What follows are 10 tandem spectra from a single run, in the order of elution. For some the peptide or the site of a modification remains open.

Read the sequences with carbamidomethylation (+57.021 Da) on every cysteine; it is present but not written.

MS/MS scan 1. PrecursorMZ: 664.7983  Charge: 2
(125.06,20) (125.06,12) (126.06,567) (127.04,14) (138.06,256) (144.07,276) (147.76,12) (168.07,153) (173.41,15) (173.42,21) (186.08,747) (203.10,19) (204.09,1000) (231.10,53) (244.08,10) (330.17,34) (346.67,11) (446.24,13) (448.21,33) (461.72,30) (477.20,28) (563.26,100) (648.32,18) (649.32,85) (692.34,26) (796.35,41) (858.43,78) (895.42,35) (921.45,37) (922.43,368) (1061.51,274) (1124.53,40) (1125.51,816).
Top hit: TEVM(+15.99)PSSR, carrying O-linked sugar of composition HexNAc2 (+406.159 Da) at an undetermined site
Probability correct: 0.90
Other candidates: nothing close
Identified fragments: 204.09 HexNAc | 1125.51 Y1 | 186.08 HexNAc-H2O | 922.43 Y0 | 144.07 HexNAc fragment | 138.06 HexNAc fragment | 168.07 HexNAc-2H2O | 563.26 Y1(2+) | 231.10 b2 | 330.17 b3 | 461.72 Y0(2+) | 477.20 b4 | 692.34 y6 | 203.10 a2 | 446.24 y4 | 346.67 y6(2+)

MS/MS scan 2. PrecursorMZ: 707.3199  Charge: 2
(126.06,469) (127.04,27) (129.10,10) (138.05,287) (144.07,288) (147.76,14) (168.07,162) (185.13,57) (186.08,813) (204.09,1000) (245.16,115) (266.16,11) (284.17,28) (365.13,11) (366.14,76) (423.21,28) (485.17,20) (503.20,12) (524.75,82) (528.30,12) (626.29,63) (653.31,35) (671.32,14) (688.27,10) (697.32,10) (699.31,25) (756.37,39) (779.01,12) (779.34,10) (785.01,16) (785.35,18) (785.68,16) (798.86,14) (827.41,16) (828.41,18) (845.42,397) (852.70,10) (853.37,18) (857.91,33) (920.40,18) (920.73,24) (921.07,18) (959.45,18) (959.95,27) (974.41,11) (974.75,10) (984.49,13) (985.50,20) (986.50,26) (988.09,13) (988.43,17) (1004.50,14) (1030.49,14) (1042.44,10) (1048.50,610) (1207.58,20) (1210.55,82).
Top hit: TTDMLHK + O-linked sugar of composition HexNAc2Hex1 (+568.212 Da) (site open)
Probability correct: 0.90
Other candidates: nothing close
Identified fragments: 204.09 HexNAc | 186.08 HexNAc-H2O | 1048.50 Y1 | 845.42 Y0 | 144.07 HexNAc fragment | 138.05 HexNAc fragment | 168.07 HexNAc-2H2O | 524.75 Y1(2+) | 366.14 HexHexNAc | 626.29 y5-NH3 | 423.21 Y0(2+) | 284.17 y2 | 699.31 b6 | 671.32 a6 | 528.30 y4 | 266.16 y2-H2O | 129.10 y1-H2O

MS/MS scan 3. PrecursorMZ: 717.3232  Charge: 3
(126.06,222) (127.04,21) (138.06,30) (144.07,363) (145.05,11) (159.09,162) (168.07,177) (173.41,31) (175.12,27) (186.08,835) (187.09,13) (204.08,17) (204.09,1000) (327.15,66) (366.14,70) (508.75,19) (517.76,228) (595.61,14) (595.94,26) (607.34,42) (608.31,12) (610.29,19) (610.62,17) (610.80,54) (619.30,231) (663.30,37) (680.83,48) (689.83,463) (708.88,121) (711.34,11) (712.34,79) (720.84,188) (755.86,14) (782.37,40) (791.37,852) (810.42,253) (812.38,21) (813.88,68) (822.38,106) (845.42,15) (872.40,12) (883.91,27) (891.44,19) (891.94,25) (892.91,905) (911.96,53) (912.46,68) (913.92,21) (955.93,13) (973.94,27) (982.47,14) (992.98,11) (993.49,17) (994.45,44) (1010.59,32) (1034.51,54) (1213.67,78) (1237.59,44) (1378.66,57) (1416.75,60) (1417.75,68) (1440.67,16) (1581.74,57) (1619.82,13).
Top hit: no peptide assigned

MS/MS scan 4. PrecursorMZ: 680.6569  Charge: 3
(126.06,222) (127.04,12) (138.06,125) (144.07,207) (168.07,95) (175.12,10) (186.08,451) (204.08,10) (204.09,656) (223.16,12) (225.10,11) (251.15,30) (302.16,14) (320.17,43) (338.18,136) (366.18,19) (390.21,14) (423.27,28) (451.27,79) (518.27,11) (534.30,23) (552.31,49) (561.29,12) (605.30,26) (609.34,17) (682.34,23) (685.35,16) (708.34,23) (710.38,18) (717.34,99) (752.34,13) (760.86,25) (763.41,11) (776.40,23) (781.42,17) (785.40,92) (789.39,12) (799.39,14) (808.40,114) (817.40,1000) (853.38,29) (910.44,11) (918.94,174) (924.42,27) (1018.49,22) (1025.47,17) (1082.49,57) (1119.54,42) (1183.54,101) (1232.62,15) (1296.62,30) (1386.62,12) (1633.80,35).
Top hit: ISHLTGTATM(+15.99)SQTNR plus O-linked sugar of composition HexNAc2 (+406.159 Da), site not determined
Probability correct: 0.90
Other candidates: nothing close
Identified fragments: 817.40 Y0(2+) | 204.09 HexNAc | 186.08 HexNAc-H2O | 144.07 HexNAc fragment | 918.94 Y1(2+) | 338.18 b3 | 138.06 HexNAc fragment | 1183.54 y11 | 717.34 y13(2+) | 168.07 HexNAc-2H2O | 451.27 b4 | 1082.49 y10 | 552.31 b5 | 320.17 b3-H2O | 1119.54 y11-CH4SO | 1633.80 Y0 | 251.15 HL internal | 1296.62 y12 | 853.38 y7 | 423.27 a4 | 924.42 y8 | 605.30 y5 | 760.86 y14(2+) | 708.34 y13-H2O(2+) | 534.30 b5-H2O | 1018.49 y10-CH4SO | 710.38 b7 | 609.34 b6 | 781.42 b8 | 1025.47 y9 | 685.35 y13-CH4SO(2+) | 1232.62 y12-CH4SO | 390.21 y3 | 752.34 y6 | 223.16 HL-CO internal | 789.39 y7-CH4SO | 225.10 SH internal | 763.41 b8-H2O | 518.27 y4 | 175.12 y1

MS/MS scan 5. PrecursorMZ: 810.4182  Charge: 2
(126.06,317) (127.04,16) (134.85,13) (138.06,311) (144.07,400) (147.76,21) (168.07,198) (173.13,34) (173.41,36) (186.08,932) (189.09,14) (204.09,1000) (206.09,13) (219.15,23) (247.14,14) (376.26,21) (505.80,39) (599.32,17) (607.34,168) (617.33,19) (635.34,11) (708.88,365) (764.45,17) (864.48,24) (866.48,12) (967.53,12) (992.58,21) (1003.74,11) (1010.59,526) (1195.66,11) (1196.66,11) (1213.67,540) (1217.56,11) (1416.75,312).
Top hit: no confident match

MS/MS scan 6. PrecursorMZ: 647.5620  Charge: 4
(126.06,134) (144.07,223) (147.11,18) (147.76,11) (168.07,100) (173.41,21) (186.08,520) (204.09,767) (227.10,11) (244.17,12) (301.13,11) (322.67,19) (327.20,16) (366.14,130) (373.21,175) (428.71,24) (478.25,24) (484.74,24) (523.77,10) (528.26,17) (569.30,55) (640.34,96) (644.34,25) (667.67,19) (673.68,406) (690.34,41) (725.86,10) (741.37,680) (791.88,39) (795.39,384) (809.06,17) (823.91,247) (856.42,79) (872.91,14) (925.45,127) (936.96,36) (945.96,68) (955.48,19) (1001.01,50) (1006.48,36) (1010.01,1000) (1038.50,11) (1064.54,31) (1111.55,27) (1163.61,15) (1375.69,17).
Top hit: RVPSEAPPTEVPDRDPEK, carrying O-linked sugar of composition HexNAc2Hex1 (+568.212 Da) at an undetermined site
Probability correct: 0.90
Other candidates: nothing close
Identified fragments: 1010.01 Y0(2+) | 204.09 HexNAc | 741.37 Y1(3+) | 186.08 HexNAc-H2O | 673.68 Y0(3+) | 823.91 b15(2+) | 144.07 HexNAc fragment | 373.21 y3 | 366.14 HexHexNAc | 168.07 HexNAc-2H2O | 640.34 b6 | 856.42 y7 | 569.30 b5 | 690.34 y12(2+) | 936.96 b17(2+) | 1064.54 b10 | 1111.55 Y1(2+) | 644.34 y5 | 478.25 y8(2+) | 428.71 y7(2+) | 322.67 y5(2+) | 955.48 y8 | 147.11 y1 | 1375.69 b13 | 1163.61 b11 | 227.10 PE internal | 523.77 b10-H2O(2+) | 725.86 y13(2+)

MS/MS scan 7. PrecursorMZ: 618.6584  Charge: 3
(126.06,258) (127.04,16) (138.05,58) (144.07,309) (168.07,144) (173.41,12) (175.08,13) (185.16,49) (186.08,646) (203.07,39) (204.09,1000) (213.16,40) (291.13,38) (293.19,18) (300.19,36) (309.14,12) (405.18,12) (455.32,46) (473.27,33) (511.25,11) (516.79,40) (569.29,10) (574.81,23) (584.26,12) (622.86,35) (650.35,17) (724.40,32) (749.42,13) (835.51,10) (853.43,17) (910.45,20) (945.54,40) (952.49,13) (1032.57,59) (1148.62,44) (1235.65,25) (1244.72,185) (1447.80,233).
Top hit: no confident match

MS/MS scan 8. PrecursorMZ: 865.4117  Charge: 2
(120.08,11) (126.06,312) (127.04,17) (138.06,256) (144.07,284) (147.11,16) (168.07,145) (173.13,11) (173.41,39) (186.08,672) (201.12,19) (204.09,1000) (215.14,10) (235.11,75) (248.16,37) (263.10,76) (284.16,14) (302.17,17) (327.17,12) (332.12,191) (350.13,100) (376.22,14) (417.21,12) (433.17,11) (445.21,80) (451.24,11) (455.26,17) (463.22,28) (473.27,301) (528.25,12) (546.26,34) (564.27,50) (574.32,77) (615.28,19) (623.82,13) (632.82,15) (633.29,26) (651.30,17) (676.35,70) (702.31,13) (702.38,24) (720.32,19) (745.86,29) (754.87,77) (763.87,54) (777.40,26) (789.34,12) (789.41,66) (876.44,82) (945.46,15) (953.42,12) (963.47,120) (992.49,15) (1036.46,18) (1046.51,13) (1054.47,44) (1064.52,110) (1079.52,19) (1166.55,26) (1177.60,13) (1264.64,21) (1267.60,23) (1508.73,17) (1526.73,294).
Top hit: DFSLTSSSQTPGATK, carrying O-linked sugar of composition HexNAc1 (+203.079 Da) at an undetermined site
Probability correct: 0.90
Other candidates: nothing close
Identified fragments: 204.09 HexNAc | 186.08 HexNAc-H2O | 473.27 y5 | 1526.73 Y0 | 144.07 HexNAc fragment | 138.06 HexNAc fragment | 332.12 b3-H2O | 168.07 HexNAc-2H2O | 963.47 y10 | 1064.52 y11 | 350.13 b3 | 876.44 y9 | 445.21 b4-H2O | 574.32 y6 | 263.10 b2 | 235.11 a2 | 789.41 y8 | 763.87 Y0(2+) | 564.27 b5 | 1054.47 b10 | 248.16 y2 | 546.26 b5-H2O | 463.22 b4 | 633.29 b6-H2O | 702.38 y7 | 1264.64 y13 | 720.32 b7-H2O | 201.12 SL internal | 1036.46 b10-H2O | 455.26 y5-H2O | 302.17 y3-NH3 | 651.30 b6 | 147.11 y1 | 945.46 y10-H2O | 632.82 y13(2+) | 376.22 y4 | 1046.51 y11-H2O | 623.82 y13-H2O(2+) | 1177.60 y12 | 953.42 b9 | 327.17 QTP internal | 173.13 SL-CO internal | 120.08 imm(F) | 215.14 LT internal

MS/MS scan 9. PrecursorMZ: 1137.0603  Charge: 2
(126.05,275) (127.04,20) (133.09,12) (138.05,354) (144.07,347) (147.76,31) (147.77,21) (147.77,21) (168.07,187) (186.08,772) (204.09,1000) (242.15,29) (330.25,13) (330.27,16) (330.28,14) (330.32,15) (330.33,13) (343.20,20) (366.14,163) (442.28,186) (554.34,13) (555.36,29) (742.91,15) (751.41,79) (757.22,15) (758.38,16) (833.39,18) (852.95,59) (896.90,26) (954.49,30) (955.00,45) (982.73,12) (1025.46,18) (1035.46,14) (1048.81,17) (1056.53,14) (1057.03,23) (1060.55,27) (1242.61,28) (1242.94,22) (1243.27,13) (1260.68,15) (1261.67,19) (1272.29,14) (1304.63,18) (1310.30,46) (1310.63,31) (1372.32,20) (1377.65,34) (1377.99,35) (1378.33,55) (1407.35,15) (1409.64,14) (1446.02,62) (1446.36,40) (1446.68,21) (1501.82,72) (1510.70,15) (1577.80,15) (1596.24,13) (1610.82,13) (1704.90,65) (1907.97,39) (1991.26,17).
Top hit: no confident match

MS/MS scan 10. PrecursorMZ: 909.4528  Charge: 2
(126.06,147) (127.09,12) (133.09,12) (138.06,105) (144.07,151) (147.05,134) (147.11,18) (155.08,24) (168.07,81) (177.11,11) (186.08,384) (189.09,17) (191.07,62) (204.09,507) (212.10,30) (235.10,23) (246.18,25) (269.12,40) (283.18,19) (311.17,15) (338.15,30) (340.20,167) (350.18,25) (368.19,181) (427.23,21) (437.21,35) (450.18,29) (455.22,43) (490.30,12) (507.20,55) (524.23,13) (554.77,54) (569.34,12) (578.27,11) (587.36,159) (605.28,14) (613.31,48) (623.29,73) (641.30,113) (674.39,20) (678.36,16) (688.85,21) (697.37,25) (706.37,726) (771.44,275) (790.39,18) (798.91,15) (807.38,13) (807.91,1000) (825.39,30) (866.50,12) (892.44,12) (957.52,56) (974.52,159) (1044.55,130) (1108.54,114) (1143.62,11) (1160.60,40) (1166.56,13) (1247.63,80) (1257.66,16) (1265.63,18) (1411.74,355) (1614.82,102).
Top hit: GPGGVSWPSPPFVK plus O-linked sugar of composition HexNAc2 (+406.159 Da), site not determined
Probability correct: 0.90
Other candidates: nothing close
Identified fragments: 807.91 Y1(2+) | 706.37 Y0(2+) | 204.09 HexNAc | 186.08 HexNAc-H2O | 1411.74 Y0 | 771.44 y7 | 368.19 b5 | 340.20 a5 | 587.36 y5 | 144.07 HexNAc fragment | 1044.55 y9 | 641.30 b7 | 138.06 HexNAc fragment | 1614.82 Y1 | 168.07 HexNAc-2H2O | 1247.63 b13-H2O | 623.29 b7-H2O | 957.52 y8 | 613.31 a7 | 455.22 b6 | 269.12 b4 | 437.21 b6-H2O | 825.39 b9 | 212.10 b3 | 246.18 y2 | 350.18 b5-H2O | 155.08 b2 | 427.23 a6 | 674.39 y6 | 1265.63 b13 | 147.11 y1 | 1257.66 y12 | 311.17 PGGV internal | 807.38 b9-H2O | 1166.56 b12 | 490.30 y4 | 127.09 a2 | 1143.62 y10

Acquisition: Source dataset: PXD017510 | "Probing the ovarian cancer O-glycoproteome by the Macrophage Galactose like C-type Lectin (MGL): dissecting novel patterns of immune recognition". The analysed material came from Homo sapiens. Experimental condition: strain: OVCAR-3; material: total cell lysate; genotype: COSMC knockout (SimpleCell); medium: RPMI 1640 with 10% fetal calf serum; health: ovarian cancer; extract: VVA lectin weak affinity chromatography Tn-glycopeptide enrichment. Protease: trypsin. Fragmentation by HCD; spectra measured on Orbitrap Fusion.